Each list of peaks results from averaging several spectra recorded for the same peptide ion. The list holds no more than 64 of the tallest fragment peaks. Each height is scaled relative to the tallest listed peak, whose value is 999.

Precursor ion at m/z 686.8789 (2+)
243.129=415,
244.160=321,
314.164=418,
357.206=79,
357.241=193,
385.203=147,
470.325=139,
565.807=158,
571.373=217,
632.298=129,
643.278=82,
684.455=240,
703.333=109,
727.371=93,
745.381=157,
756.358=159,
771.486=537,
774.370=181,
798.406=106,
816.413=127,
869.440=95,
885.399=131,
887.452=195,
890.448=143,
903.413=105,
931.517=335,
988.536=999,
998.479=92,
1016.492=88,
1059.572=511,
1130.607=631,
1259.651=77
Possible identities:
- LEAAGC(+57.02)SLTLLPK - 99%
Modifications: carbamidomethylation on C6; Monoisotopic mass: 1371.7432 Da; Order not fixed by the main ion series: P12-K13
Peak assignments: b2 = 243.13; y2 = 244.16; b3 = 314.16; a4 = 357.21; y3 = 357.24; b4 = 385.20; y4 = 470.33; y11++ = 565.81; y5 = 571.37; y6 = 684.46; y7 = 771.49; b9-H2O = 885.40; b9 = 903.41; y8 = 931.52; y9 = 988.54; b10-H2O = 998.48; b10 = 1016.49; y10 = 1059.57; y11 = 1130.61; y12 = 1259.65

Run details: Species: Zea mays. Spectra were acquired by CID fragmentation.